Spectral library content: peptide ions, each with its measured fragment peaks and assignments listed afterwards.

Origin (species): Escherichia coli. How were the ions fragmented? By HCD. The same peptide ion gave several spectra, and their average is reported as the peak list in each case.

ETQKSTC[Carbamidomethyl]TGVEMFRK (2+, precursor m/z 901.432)
<pre>
892.427 [999] [p-H2O++]
1315.615 [913] [y11+]
1173.621 [530]
1228.583 [412] [y10+]
129.102 [389] [y1-H2O+]
722.357 [379] [y12++]
1072.507 [366]
837.392 [347]
883.429 [331]
1127.535 [312] [y9+]
240.134 [279]
506.310 [250]
682.351 [242]
883.919 [238]
777.879 [224] [y13-NH3++]
828.383 [215] [b14++]
866.457 [203] [y7+]
1443.711 [201] [y12+]
175.119 [200]
341.145 [173] [b3-H2O+]
301.187 [171]
967.503 [170] [y8+]
1072.008 [167]
836.911 [160] [y14++]
323.135 [141]
239.150 [140]
1187.526 [138]
786.387 [133] [y13++]
1102.632 [131]
343.162 [131]
581.323 [130] [y4+]
710.367 [129] [y5+]
230.113 [123] [int TQ]
658.313 [117] [y11++]
257.161 [101] [int QK]
777.385 [101] [y13-H2O++]
556.274 [100] [b5-H2O+]
574.285 [90] [b5+]
213.087 [90] [b2-H2O+]
1297.631 [89]
713.842 [82] [y12-NH3++]
450.283 [82] [y3+]
875.417 [81]
819.880 [81] [b14-H2O++ isotope]
1063.496 [76]
874.419 [75]
807.398 [73]
971.474 [72]
1298.609 [70]
195.076 [66]
303.213 [65] [y2+]
359.157 [62] [b3+]
1192.578 [61]
244.093 [59]
819.378 [58] [b14-H2O++]
147.113 [57] [y1+]
713.347 [55] [y12-H2O++]
864.428 [54]
469.244 [54] [b4-H2O+]
538.263 [53]
487.253 [49] [b4+]
317.193 [47]
895.784 [47]
1100.508 [47]
</pre>
Probability: 0.99

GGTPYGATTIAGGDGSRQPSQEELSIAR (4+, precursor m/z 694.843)
<pre>
893.937 [999] [y17++]
929.456 [734] [y18++]
779.402 [659] [y14++]
446.272 [324] [y4+]
865.425 [321] [y16++]
559.356 [316] [y5+]
1129.577 [274] [y10+]
788.355 [245] [b9-H2O+]
817.445 [233] [y7+]
233.128 [229] [int PY-CO]
233.165 [225]
688.401 [225] [y6+]
770.343 [190]
200.139 [188]
1128.569 [188]
318.145 [156] [int PYG]
216.098 [155] [b3+]
573.267 [142]
586.260 [136] [b7-H2O+]
885.430 [133] [y17-NH3++]
836.914 [132] [y15++]
215.139 [128] [int TI]
243.109 [126]
229.130 [112] [y2-NH3+]
389.182 [111] [int PYGA]
472.219 [110]
295.140 [103] [b4-H2O+]
884.932 [101] [y17-H2O++]
197.128 [100] [int TI-H2O]
555.257 [99]
261.123 [97] [int PY]
213.160 [95]
246.156 [92] [y2+]
945.497 [90] [y8+]
901.440 [90] [b10-H2O+]
211.144 [80]
658.298 [79]
359.240 [76] [y3+]
920.449 [74] [y18-H2O++]
686.355 [72]
883.427 [71]
985.997 [70] [y19++]
750.889 [66] [y13++]
669.299 [64]
361.186 [63]
1151.072 [60] [y23++]
376.672 [56]
385.677 [46]
241.081 [46]
301.114 [44] [int AGGD]
</pre>
Probability: 0.99

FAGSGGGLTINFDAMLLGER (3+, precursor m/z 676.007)
<pre>
341.184 [999]
244.131 [912]
547.295 [635]
474.271 [504] [y4+]
361.185 [496] [y3+]
904.460 [469] [y8+]
587.357 [448] [y5+]
789.434 [444] [y7+]
175.120 [387] [y1+]
844.424 [381]
230.115 [358]
263.141 [358]
718.394 [358] [y6+]
229.156 [345]
185.166 [342]
217.136 [333]
199.182 [317]
619.323 [295] [a8+]
227.104 [290]
1165.572 [278] [y10+]
583.328 [265]
730.357 [258] [b9-H2O+]
197.130 [246]
860.436 [236]
229.119 [235]
213.161 [234]
183.150 [223]
201.125 [220]
211.145 [206]
169.135 [195]
191.119 [191] [a2+]
235.146 [190]
226.120 [165]
326.174 [161]
147.114 [161]
147.077 [157]
344.188 [155]
219.114 [147] [b2+]
296.199 [145]
227.177 [141]
328.188 [139]
200.141 [136]
1052.531 [131]
199.109 [128]
155.082 [123]
629.306 [122] [b8-H2O+]
647.318 [113] [b8+]
262.121 [106]
186.089 [104]
173.130 [101]
187.145 [99]
377.147 [99] [int NFD]
159.093 [94]
143.119 [92]
212.104 [92]
243.135 [91]
261.125 [90]
234.126 [89]
360.194 [86]
213.088 [85]
195.114 [77]
183.114 [75]
325.189 [71]
233.130 [71]
</pre>
Probability: 0.99